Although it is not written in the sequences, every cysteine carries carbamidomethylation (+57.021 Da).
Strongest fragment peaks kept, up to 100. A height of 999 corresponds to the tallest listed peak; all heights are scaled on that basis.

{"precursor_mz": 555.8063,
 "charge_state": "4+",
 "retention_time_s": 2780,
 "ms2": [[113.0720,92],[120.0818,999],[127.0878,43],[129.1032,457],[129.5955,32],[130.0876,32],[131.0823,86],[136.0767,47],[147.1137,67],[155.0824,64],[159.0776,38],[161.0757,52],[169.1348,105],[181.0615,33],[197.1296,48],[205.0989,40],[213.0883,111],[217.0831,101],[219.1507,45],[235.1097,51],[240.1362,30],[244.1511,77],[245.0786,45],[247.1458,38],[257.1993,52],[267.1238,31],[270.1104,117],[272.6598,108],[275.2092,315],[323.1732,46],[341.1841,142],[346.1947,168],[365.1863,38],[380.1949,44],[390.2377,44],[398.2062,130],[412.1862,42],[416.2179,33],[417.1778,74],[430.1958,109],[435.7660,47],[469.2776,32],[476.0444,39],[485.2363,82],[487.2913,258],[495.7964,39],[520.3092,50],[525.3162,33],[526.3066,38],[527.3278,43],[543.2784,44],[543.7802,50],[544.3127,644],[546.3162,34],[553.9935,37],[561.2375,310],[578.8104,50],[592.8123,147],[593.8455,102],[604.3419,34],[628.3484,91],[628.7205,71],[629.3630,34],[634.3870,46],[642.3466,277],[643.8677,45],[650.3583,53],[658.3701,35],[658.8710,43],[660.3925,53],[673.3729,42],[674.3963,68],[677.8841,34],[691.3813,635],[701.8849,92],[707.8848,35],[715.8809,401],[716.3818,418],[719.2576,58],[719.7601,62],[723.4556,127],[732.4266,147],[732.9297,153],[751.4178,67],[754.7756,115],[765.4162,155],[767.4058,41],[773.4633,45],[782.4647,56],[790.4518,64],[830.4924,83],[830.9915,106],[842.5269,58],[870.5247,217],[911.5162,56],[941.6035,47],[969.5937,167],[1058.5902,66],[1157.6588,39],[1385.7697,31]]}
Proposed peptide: DEKGMPVTARVVFVFGPDKK (firm, 99%)
Mods: none
Calculated mass: 2219.1773 Da
Matched intensity: 71%
Backbone bonds with an ion: 14 of 19
From protein: Peroxiredoxin-6 (PRDX6, P30041)
Protein positions: 123-142
Stretches of unproven order: D1-E2, K3-G4, P6-V7, T8-R10
Marked peaks: 147.11 -> y1 +K, 275.21 -> y2 +K, 390.24 -> y3 +D, 487.29 -> y4 +P, 244.15 -> y4^2, 544.31 -> y5 +G, 272.66 -> y5^2, 691.38 -> y6 +F, 346.19 -> y6^2, 790.45 -> y7 +V, 732.43 -> y13^2, 830.49 -> y15^2 +PV, 553.99 -> y15^3, 245.08 -> b2 +DE, 430.20 -> b4 +KG, 561.24 -> b5 +M, 543.28 -> b10^2, 592.81 -> b11^2 +V, 642.35 -> b12^2 +V, 715.88 -> b13^2 +F, 765.42 -> b14^2 +V, 129.10 -> y1-18, 130.09 -> y1-17, 257.20 -> y2-18, 129.60 -> y2-17^2, 469.28 -> y4-18, 526.31 -> y5-18, 673.37 -> y6-18, 412.19 -> b4-18, 217.08 -> a2, 127.09 -> int. GP-28, 155.08 -> int. GP, 169.13 -> int. PV-28, 197.13 -> int. PV, 205.10 -> int. FG, 213.09 -> int. PD, 219.15 -> int. VF-28, 247.15 -> int. VF, 270.11 -> int. GPD, 341.18 -> int. PDK, 398.21 -> int. GPDK, 417.18 -> int. FGPD, 525.32 -> int. PVTAR, 120.08 -> imm F, 543.78 -> b10^2 iso1, 716.38 -> b13^2 iso1, 732.93 -> y13^2 iso1, 830.99 -> y15^2 iso1

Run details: Source species: Homo sapiens. Enzyme: trypsin. Fragmentation: HCD.